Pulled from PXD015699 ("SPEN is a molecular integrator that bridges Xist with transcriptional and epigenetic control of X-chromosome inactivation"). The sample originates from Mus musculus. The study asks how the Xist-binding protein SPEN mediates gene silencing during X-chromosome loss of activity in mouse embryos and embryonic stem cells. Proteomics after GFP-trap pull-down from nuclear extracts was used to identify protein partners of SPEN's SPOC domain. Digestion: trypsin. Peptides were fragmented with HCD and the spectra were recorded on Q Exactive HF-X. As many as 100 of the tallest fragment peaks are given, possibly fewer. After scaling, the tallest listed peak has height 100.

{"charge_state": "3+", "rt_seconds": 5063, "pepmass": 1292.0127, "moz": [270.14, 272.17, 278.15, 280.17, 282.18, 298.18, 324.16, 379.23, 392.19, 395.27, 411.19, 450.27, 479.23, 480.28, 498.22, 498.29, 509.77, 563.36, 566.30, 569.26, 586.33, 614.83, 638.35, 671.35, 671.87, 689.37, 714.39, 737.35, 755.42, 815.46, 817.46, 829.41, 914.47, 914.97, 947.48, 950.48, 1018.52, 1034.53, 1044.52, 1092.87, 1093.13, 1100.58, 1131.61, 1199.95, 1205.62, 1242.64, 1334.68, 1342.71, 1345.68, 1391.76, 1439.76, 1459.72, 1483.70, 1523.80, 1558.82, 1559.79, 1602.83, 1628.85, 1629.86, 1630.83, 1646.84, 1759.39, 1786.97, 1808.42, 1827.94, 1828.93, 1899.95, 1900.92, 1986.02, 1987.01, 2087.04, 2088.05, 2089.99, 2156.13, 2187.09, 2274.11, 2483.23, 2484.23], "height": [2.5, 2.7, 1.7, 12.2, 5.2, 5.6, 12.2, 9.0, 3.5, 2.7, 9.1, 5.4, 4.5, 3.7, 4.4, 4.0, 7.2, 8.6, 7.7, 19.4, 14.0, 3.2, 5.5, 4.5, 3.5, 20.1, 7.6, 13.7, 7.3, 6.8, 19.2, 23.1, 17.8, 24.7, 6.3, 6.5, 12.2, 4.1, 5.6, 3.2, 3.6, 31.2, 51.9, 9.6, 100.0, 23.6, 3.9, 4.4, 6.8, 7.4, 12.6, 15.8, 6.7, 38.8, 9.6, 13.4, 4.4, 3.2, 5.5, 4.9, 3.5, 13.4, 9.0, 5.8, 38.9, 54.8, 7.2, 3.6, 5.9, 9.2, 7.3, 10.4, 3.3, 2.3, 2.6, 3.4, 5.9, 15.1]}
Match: IFPPESSAPAPLALPLSVTSAPTAVNSSAPADKPLSNMK, strong, 90%
PTMs: none | Molecular formula: C173H281N43O55S | Theoretical neutral mass: 3873.0234 Da | Matched intensity: 40% | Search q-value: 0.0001 | Protein match: Poly [ADP-ribose] polymerase (Parp1, Q921K2) | Observed mass: 3873.016 Da | Residues whose order the peaks leave open: I1-S6, S7-A8, P9-L14, P15-V18, S20-A21, P22-V25, S27-A29, P30-D32, P34-L35, M38-K39
Matched peaks:
y2 +MK 278.15
y3 +N 392.19
y4 +S 479.23
y6 +PL 689.37
y7 +K 817.46
y10 +PAD 1100.58
y13 +SSA 1345.68
y14 +N 1459.72
y18 1827.94
y18++ 914.47
y20 +SA 1986.02
y21 +T 2087.04
b6 671.35
b8 +SA 829.41
b14 1391.76
b5-H2O 566.30
int(APT) 270.14
int(PLS-H2O) 280.17
int(APL) 282.18
int(PLS) 298.18
int(PPE) 324.16
int(PAPL) 379.23
int(PLAL) 395.27
int(PPES) 411.19
int(PAPLA) 450.27
int(PPESS) 498.22
int(PLSVT) 498.29
int(PAPLAL) 563.36
int(PPESSA) 569.26
y18++ isotope 914.97
y20 isotope 1987.01
y21 isotope 2088.05